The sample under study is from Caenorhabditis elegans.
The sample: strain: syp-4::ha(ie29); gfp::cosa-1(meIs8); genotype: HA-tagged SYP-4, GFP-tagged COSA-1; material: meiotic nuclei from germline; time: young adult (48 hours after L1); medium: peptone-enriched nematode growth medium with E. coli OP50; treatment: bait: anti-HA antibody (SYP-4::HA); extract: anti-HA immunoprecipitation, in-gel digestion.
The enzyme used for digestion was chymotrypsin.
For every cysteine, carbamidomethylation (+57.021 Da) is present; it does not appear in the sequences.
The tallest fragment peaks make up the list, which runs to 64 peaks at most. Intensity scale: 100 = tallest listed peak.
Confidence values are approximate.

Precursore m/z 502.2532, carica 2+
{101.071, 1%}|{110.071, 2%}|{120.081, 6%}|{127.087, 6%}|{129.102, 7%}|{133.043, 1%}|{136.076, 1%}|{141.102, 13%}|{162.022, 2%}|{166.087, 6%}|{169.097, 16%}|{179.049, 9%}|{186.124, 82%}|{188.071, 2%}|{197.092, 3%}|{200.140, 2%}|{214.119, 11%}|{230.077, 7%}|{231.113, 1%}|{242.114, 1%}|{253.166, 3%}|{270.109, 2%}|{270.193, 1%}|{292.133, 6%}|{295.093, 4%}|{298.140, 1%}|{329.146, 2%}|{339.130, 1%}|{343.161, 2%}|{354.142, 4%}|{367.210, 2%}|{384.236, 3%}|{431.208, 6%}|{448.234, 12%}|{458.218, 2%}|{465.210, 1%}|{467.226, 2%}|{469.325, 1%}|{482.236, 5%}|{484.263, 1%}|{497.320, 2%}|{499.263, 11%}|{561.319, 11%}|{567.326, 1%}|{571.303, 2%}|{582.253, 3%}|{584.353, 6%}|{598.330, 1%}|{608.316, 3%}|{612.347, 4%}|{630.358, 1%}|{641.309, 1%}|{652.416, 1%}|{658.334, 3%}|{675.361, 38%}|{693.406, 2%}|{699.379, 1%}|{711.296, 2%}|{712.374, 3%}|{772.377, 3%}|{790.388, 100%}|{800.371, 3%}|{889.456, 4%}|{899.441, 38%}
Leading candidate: NVDNIRIC, 99%
Modified residues: only the fixed ones | Monoisotopic mass: 1002.4917 Da | Precursor mass error: +0.2 ppm | Explained intensity: 66% | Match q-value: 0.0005 | Protein match: T-complex protein 1 subunit theta (cct-8, Q9N358) | Taxon: Caenorhabditis elegans | Cleavage: one end was not made by the enzyme | Order not fixed by the main ion series: none
Peak annotations: imm C(cam) at 133.043, y1 at 179.049, a2 at 186.124, b2-17 at 197.092, b2 at 214.119, int. DN at 230.077, int. IR at 270.193, y2 at 292.133, b3 at 329.146, int. DNI at 343.161, int. NIR at 384.236, y3-17 at 431.208, y3 at 448.234, int. NIRI at 497.320, int. DNIR at 499.263, y4 at 561.319, y5-17 at 658.334, y5 at 675.361, b6 at 712.374, y6-18 at 772.377, y6 at 790.388, y7 at 889.456